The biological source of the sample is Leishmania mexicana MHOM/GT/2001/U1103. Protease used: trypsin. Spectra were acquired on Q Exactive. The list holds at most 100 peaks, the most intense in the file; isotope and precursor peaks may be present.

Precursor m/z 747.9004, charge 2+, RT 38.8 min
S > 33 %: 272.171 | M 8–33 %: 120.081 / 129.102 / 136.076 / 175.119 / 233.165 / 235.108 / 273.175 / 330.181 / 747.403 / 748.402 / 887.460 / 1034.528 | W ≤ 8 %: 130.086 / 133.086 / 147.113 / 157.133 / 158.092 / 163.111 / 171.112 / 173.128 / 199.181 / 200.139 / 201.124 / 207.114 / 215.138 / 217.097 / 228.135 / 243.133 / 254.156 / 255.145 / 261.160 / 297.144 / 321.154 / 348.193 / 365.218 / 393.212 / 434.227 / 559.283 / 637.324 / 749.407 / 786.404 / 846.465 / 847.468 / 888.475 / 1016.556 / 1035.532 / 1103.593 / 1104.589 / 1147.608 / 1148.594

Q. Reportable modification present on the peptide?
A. None to report.

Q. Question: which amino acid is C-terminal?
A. That is arginine (R).

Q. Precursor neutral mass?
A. Multiplying (m/z − 1.00728) by 2 gives a neutral mass of 1493.786 Da.

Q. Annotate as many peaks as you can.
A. 175.119 is y1; 272.171 is y2; 559.283 is y5; 786.404 is y7; 887.460 is y8; 1034.528 is y9; 1147.608 is y10; 235.108 is b2; 348.193 is b3; 158.092 is y1-17; 255.145 is y2-17; 217.097 is b2-18; 330.181 is b3-18; 207.114 is a2; 173.128 is int. SI-28; 200.139 is int. NL-28; 201.124 is int. SI; 228.135 is int. NL; 233.165 is int. LF-28; 261.160 is int. LF; 120.081 is imm F; 273.175 is y2 isotope; 1035.532 is y9 isotope

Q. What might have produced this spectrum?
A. FSILFTNLATDPR
Confidence: 0.99

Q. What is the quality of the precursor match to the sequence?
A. The theoretical value, m/z 747.9012, yields a relative error of -1.1 ppm.

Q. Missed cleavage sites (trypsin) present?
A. No site was missed.

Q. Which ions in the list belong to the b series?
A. b2 and b3.

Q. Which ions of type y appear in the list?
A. y1, y2, y5, y7, y8, y9 and y10.